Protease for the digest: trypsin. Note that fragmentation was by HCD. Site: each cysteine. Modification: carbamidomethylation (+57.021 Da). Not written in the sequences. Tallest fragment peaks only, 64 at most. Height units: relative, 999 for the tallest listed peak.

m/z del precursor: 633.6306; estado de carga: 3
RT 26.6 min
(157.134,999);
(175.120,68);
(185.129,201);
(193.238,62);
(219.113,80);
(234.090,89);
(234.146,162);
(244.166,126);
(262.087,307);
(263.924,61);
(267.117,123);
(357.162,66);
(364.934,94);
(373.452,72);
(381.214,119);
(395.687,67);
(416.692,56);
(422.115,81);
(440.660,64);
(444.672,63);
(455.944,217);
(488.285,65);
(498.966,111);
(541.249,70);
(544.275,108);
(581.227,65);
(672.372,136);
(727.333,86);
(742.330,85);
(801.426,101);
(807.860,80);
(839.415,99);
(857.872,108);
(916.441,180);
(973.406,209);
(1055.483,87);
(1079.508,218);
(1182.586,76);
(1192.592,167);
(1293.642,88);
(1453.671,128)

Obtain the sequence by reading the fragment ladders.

Converting the precursor at m/z 633.6306 (3+) to neutral mass gives 1897.870 Da.

With water plus a proton (19.018) as the starting point, the y ladder from the C-terminus reads:
y2 234.146: +215.128 = a gap that fits K + S (order open)
y3 381.214: +147.068 = F
y4 544.275: +163.061 = Y
y5 672.372: +128.097 = K
y6 801.426: +129.054 = E
y7 916.441: +115.015 = D
y8 1079.508: +163.067 = Y
y9 1192.592: +113.084 = L/I
y10 1293.642: +101.050 = T
y11 1453.671: +160.029 = C(+57.02)
From the last y ion up to MH+: 445.21 = a gap, left open

Putting the steps together: [gap 445.21]CTLYDEKYF[gap 215.128]. This is not a full sequence. L stands for leucine or isoleucine, which have the same mass.

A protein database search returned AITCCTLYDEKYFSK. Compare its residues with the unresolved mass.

Gap 445.21 -> AITC(cam) (445.200)
Gap 215.128 -> SK (215.127)
Total: 1897.859 Da calculated, 1897.870 Da from the precursor.

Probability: 99%
Fragment annotation:
157.134	a2+
262.087	int. TC
1079.508	y8+
185.129	b2+
916.441	y7+
1192.592	y9+
234.146	y2+
672.372	y5+
1453.671	y11+
381.214	y3+
544.275	y4+
857.872	y13++
801.426	y6+
234.090	int. TC-CO
1293.642	y10+
727.333	y11++
422.115	int. TCC